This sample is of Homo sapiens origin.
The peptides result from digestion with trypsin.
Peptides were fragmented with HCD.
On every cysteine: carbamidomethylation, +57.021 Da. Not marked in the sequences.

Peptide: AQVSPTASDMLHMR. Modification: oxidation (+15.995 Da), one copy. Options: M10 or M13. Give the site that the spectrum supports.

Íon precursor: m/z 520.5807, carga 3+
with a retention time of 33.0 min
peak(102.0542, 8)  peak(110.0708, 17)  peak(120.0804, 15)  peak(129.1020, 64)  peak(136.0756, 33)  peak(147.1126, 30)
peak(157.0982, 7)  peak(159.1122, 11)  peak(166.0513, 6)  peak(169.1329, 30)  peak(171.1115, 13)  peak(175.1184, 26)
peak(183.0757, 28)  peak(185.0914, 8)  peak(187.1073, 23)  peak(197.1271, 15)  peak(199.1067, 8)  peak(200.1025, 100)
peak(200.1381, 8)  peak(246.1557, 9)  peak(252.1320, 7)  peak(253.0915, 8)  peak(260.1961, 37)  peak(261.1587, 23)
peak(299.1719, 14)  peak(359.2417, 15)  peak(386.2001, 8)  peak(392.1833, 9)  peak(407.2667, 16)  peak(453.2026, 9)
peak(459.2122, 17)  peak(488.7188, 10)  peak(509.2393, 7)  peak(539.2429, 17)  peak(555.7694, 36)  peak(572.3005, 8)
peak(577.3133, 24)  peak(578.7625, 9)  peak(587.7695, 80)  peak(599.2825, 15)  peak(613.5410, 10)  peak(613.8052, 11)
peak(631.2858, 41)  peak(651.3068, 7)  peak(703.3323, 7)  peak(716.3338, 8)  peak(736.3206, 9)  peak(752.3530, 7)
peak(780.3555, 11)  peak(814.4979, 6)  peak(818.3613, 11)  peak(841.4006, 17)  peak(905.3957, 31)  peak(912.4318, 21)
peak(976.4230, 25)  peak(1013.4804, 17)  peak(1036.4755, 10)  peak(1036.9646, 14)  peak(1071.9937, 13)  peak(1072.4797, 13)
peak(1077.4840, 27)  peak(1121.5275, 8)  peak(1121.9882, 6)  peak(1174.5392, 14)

The modification sits at M13, so the peptide is AQVSPTASDMLHM[Oxidation]R. y3 at 459.2122 and y4 at 572.3005: consistent with M13, not with M10.

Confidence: 0.99
Identified fragments: 110.0708: immonium H; 157.0982: int(SP-CO); 159.1122: int(VS-CO); 171.1115: int(PT-CO); 175.1184: y1; 183.0757: b2-NH3; 185.0914: int(SP); 187.1073: int(VS); 199.1067: int(PT); 200.1025: b2; 299.1719: b3; 386.2001: b4; 453.2026: y7++; 459.2122: y3; 488.7188: y8++; 539.2429: y9++; 555.7694: y10-CH4SO++; 572.3005: y4; 578.7625: y10-H2O++; 587.7695: y10++; 599.2825: y11-CH4SO++; 631.2858: y11++; 703.3323: y5; 818.3613: y6; 841.4006: y7-CH4SO; 905.3957: y7; 912.4318: y8-CH4SO; 976.4230: y8; 1013.4804: y9-CH4SO; 1077.4840: y9; 1174.5392: y10